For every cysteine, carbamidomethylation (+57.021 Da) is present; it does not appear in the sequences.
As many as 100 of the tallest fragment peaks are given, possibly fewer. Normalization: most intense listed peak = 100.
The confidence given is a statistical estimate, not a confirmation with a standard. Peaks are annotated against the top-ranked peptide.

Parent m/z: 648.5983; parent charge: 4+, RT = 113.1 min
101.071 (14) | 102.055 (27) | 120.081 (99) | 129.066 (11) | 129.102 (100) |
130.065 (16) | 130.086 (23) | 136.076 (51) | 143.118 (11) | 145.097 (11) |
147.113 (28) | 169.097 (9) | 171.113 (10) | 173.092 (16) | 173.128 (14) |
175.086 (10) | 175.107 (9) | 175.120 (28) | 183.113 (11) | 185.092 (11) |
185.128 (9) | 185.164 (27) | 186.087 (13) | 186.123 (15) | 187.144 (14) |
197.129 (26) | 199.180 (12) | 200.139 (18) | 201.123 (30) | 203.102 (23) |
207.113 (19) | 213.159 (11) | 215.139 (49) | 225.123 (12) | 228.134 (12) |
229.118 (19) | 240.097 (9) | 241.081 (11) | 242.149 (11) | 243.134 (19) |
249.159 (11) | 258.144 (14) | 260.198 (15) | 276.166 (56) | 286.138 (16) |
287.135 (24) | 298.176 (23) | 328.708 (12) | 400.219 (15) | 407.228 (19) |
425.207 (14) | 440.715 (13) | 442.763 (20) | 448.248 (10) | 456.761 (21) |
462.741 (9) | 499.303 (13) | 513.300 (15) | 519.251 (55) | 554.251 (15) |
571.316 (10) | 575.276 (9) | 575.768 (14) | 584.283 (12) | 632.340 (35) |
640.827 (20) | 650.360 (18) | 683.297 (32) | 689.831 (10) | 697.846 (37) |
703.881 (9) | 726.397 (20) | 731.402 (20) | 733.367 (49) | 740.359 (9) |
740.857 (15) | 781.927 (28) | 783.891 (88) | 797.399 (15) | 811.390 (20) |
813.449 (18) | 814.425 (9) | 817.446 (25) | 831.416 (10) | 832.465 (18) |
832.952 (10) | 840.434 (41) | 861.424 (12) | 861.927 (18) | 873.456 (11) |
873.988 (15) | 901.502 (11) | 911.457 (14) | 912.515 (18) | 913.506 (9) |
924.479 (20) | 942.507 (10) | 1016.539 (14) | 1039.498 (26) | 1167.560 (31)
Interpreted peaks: {"783.891": "y13^2+", "136.076": "imm. Y", "733.367": "y12^2+", "840.434": "y14^2+", "697.846": "y11^2+", "683.297": "y5", "1167.560": "y9", "175.120": "y1", "102.055": "imm. E", "1039.498": "y8", "287.135": "int TAN", "456.761": "b8^2+", "924.479": "y7", "811.390": "y6", "640.827": "y10^2+", "407.228": "b7^2+", "912.515": "b8", "813.449": "b7", "513.300": "b9^2+", "186.123": "b2", "400.219": "int LTAN", "554.251": "y4", "101.071": "imm. Q", "425.207": "y3", "575.768": "y9-NH3^2+", "584.283": "y9^2+", "831.416": "y14-H2O^2+", "571.316": "b5", "448.248": "b8-NH3^2+", "462.741": "y7^2+", "575.276": "y9-H2O^2+", "169.097": "b2-NH3"}
Top hit: GKKQELEVLTANIQDLKEEYSR
ID confidence: 99%
Chemical formula: C112H187N31O39
Calculated monoisotopic mass: 2590.3602 Da
Precursor mass error: +1.5 ppm
Share of listed intensity explained: 36%
Backbone bonds with an ion: 16 of 21
Protein: Kinetochore protein Spc25 (SPC25, Q9HBM1)
Position in protein: 91-112
Organism: Homo sapiens
Neutral mass: 2590.364 Da

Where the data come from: The sample derives from Homo sapiens. The peptides come from proteins digested with trypsin. Fragment ions were generated by HCD.